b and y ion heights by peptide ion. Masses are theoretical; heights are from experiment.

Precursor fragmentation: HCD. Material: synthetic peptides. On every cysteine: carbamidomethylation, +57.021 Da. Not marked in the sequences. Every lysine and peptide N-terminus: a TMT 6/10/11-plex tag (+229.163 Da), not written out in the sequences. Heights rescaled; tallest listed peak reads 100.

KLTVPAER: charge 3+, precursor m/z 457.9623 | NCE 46
BEGIN PEAKS
175.119 | 100.0 = y1
236.629 | 2.0 = y4²⁺
294.218 | 17.0 = b1²⁺
304.162 | 5.0 = y2
350.760 | 19.0 = b2²⁺
375.199 | 5.0 = y3
401.284 | 62.0 = b3²⁺
450.818 | 17.0 = b4²⁺
472.251 | 32.0 = y4
499.344 | 1.0 = b5²⁺
534.863 | 1.0 = b6²⁺
571.320 | 7.0 = y5
587.428 | 6.0 = b1
672.367 | 8.0 = y6
700.512 | 4.0 = b2
785.452 | 8.0 = y7
801.560 | 4.0 = b3
900.628 | 2.0 = b4
END PEAKS

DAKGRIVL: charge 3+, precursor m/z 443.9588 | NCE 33
BEGIN PEAKS
132.102 | 50.0 = y1
231.170 | 25.0 = y2
345.197 | 50.0 = b1
387.250 | 100.0 = b3²⁺
415.760 | 25.0 = b4²⁺
493.340 | 100.0 = y7²⁺
END PEAKS

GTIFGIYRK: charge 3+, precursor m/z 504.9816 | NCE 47
BEGIN PEAKS
266.692 | 2.0 = y2²⁺
287.192 | 25.0 = b1
348.224 | 1.0 = y3²⁺
376.276 | 67.0 = y1
388.239 | 100.0 = b2
433.276 | 3.0 = y5²⁺
501.323 | 86.0 = b3
506.811 | 5.0 = y6²⁺
613.877 | 2.0 = y8²⁺
648.392 | 31.0 = b4
695.440 | 2.0 = y3
705.413 | 59.0 = b5
818.497 | 6.0 = b6
865.546 | 4.0 = y5
981.561 | 3.0 = b7
1012.614 | 4.0 = y6
END PEAKS

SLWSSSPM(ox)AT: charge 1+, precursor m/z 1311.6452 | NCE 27
BEGIN PEAKS
317.202 | 3.0 = b1
430.286 | 11.0 = b2
435.191 | 11.0 = y4
522.223 | 2.0 = y5
616.366 | 25.0 = b3
696.287 | 1.0 = y7
703.398 | 23.0 = b4
790.430 | 30.0 = b5
877.462 | 100.0 = b6
882.366 | 5.0 = y8
995.450 | 3.0 = y9
1121.550 | 11.0 = b8
1192.587 | 25.0 = b9
END PEAKS

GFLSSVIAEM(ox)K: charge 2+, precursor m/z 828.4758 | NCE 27
BEGIN PEAKS
287.192 | 24.0 = b1
376.276 | 43.0 = y1
434.260 | 57.0 = b2
523.311 | 42.0 = y2
547.344 | 59.0 = b3
634.376 | 36.0 = b4
652.354 | 21.0 = y3
721.408 | 37.0 = b5
723.391 | 44.0 = y4
820.477 | 100.0 = b6
836.475 | 35.0 = y5
933.561 | 42.0 = b7
935.543 | 18.0 = y6
1004.598 | 25.0 = b8
1022.575 | 12.0 = y7
1109.607 | 17.0 = y8
1133.640 | 35.0 = b9
1222.691 | 10.0 = y9
1280.676 | 6.0 = b10
END PEAKS